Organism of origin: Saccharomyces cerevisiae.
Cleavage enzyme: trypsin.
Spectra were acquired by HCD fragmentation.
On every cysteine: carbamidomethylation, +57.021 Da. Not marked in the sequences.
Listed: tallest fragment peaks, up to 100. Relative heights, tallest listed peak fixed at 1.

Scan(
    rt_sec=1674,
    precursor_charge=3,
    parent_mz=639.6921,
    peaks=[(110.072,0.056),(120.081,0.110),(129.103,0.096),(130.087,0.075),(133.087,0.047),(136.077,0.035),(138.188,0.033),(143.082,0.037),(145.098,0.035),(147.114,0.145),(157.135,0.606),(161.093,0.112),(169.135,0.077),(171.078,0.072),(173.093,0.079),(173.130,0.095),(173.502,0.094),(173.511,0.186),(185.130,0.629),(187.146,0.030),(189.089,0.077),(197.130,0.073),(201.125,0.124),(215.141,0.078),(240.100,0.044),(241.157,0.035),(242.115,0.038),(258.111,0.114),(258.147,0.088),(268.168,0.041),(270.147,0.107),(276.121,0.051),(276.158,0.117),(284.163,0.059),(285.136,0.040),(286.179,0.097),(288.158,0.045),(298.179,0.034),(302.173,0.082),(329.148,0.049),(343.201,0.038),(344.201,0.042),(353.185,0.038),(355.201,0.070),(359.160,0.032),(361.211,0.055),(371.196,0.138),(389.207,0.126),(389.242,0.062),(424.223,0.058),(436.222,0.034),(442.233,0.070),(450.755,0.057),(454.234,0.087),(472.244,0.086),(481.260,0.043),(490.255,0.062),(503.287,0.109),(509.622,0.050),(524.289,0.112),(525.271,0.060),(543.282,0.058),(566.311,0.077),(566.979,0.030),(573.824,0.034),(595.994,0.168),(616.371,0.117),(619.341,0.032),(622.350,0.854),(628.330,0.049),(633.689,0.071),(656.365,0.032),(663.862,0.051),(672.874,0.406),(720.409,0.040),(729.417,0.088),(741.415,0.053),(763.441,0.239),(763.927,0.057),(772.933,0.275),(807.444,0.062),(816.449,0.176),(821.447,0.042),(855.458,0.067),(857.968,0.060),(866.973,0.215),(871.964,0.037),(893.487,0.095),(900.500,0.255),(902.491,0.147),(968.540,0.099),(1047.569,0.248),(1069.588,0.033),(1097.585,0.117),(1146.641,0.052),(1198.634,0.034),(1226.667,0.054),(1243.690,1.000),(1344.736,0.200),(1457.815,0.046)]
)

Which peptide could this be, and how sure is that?
IATSSLTPVFHFLNLEK, 0.99

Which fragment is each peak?
y1 at 147.114, y2 at 276.158, y3 at 389.242, y4 at 503.287, y5 at 616.371, y6 at 763.441, y7 at 900.500, y7^2 at 450.755, y8 at 1047.569, y8^2 at 524.289, y9 at 1146.641, y9^2 at 573.824, y10 at 1243.690, y10^2 at 622.350, y11 at 1344.736, y11^2 at 672.874, y12 at 1457.815, y12^2 at 729.417, y13^2 at 772.933, y14^2 at 816.449, y15^2 at 866.973, y16^2 at 902.491, b2 at 185.130, b3 at 286.179, y1-H2O at 129.103, y1-NH3 at 130.087, y2-H2O at 258.147, y10-NH3 at 1226.667, y11-H2O^2 at 663.862, y12-H2O^2 at 720.409, y13-H2O^2 at 763.927, y14-H2O^2 at 807.444, y15-H2O^2 at 857.968, y16-H2O^2 at 893.487, b3-H2O at 268.168, b4-H2O at 355.201, b5-H2O at 442.233, b7-H2O at 656.365, a2 at 157.135, parent-H2O^3 at 633.689, int(AT-CO) at 145.098, int(TS-CO) at 161.093, int(PV-CO) at 169.135, int(TS-H2O) at 171.078, int(AT) at 173.093, int(SL-CO) at 173.130, int(LT-CO) at 187.146, int(TS) at 189.089, int(PV) at 197.130, int(SL) at 201.125, int(LT) at 215.141, int(TSS-H2O) at 258.111, int(SSL-H2O) at 270.147, int(TSS) at 276.121, int(SLT-H2O) at 284.163, int(FH) at 285.136, int(SSL) at 288.158, int(TPV) at 298.179, int(SLT) at 302.173, int(PVF) at 344.201, int(TSSL) at 389.207, int(PVFH) at 481.260, int(PVFHF) at 628.330, int(PVFHFL) at 741.415, immonium H at 110.072, immonium F at 120.081

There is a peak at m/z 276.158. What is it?
m/z 276.158 is due to y2, that is, the last 2 residues (EK), charge 1+.